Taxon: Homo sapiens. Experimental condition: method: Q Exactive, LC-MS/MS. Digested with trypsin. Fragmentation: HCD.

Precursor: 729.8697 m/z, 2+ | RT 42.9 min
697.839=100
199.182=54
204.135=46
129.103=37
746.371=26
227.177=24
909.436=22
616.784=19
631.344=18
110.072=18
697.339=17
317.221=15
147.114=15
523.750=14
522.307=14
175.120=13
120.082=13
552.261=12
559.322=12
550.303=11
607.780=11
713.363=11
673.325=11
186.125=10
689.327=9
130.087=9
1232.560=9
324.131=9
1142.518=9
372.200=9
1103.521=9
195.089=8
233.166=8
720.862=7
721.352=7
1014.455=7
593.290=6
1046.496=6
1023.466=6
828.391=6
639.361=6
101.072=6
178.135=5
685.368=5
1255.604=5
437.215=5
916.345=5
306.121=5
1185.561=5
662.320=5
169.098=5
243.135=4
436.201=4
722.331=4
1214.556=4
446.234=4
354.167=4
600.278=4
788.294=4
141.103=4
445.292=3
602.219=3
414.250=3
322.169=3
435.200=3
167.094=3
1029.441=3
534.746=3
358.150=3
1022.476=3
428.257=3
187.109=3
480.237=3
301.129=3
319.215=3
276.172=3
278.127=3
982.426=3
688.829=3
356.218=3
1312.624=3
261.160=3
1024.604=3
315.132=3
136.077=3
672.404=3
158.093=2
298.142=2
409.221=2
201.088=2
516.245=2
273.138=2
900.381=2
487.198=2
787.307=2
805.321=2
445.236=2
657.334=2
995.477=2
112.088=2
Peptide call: IIEGHYN[Deamidated]GEQLGK
Conf.: 99%
Other candidates: n/a
Mods: deamidation on N7
Elemental formula: C64H99N17O22
Monoisotopic mass: 1457.7151 Da
Precursor mass error: +6.7 ppm
Bond coverage: 11 of 12
Protein's organism: Homo sapiens
Neutral mass: 1457.725 Da
Marked peaks: 101.072 Q immonium, 110.072 H immonium, 129.103 y1-H2O+, 130.087 y1-NH3+, 136.077 Y immonium, 147.114 y1+, 167.094 internal-GH-CO, 186.125 y2-H2O+, 187.109 y2-NH3+, 195.089 internal-GH, 199.182 a2+, 204.135 y2+, 227.177 b2+, 243.135 internal-IE, 273.138 internal-HY-CO, 301.129 internal-HY, 306.121 internal-EGH-H2O, 315.132 internal-GEQ, 317.221 y3+, 324.131 internal-EGH, 356.218 b3+, 358.150 internal-GHY, 428.257 y4-NH3+, 437.215 internal-IEGH, 487.198 internal-EGHY, 522.307 a5+, 523.750 y9++, 550.303 b5+, 552.261 y10++, 607.780 y11-H2O++, 616.784 y11++, 631.344 y6+, 673.325 y12++, 685.368 a6+, 713.363 b6+, 720.862 precursor-H2O++, 721.352 precursor-NH3++, 746.371 y7+, 828.391 b7+, 909.436 y8+, 1014.455 b9+, 1046.496 y9+, 1103.521 y10+, 1142.518 b10+, 1214.556 y11-H2O+, 1232.560 y11+, 1255.604 b11+, 1312.624 b12+